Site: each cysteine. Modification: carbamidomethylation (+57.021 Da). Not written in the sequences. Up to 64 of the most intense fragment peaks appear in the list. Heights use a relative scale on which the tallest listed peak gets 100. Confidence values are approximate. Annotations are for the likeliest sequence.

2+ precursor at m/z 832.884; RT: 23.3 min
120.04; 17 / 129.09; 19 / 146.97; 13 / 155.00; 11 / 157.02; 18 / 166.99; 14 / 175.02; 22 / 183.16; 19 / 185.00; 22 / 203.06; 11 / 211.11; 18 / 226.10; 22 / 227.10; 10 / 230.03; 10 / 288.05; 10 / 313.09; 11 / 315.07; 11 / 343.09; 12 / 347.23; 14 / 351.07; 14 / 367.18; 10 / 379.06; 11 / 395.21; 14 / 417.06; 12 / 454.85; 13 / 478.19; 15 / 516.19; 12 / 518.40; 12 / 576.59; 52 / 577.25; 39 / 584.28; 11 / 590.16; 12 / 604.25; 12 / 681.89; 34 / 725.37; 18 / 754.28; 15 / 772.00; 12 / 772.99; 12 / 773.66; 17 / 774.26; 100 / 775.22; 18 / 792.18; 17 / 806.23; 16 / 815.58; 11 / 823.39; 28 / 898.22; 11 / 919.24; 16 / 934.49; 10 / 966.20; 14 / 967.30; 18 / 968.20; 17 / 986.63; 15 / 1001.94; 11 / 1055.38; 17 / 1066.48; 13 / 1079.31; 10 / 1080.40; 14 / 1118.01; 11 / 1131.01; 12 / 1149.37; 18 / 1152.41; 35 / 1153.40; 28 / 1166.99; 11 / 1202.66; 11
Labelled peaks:
- y(1) +R, 175.02
- y(6), 806.23
- y(7) +L, 919.24
- y(9) +TE, 1149.37
- b(3) +VMG, 288.05
- b(5) +EV, 516.19
- y(1)-H2O, 157.02
- y(13)-H2O²⁺, 774.26
- a(2), 203.06
- b(4) or y(3), 417.06
Top candidate: VMGEVTELMEENQR (fairly high)
Theoretical neutral mass: 1663.7546 Da; Protein's organism: Drosophila melanogaster; Precursor neutral mass: 1663.753 Da

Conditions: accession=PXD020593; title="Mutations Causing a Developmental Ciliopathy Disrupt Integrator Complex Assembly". Organisms in this study: Drosophila melanogaster and Homo sapiens. Sample details: strain: S2. Protein cleavage by trypsin. The spectra were recorded on Orbitrap Fusion. Expect fragment mass errors of up to 0.5 m/z.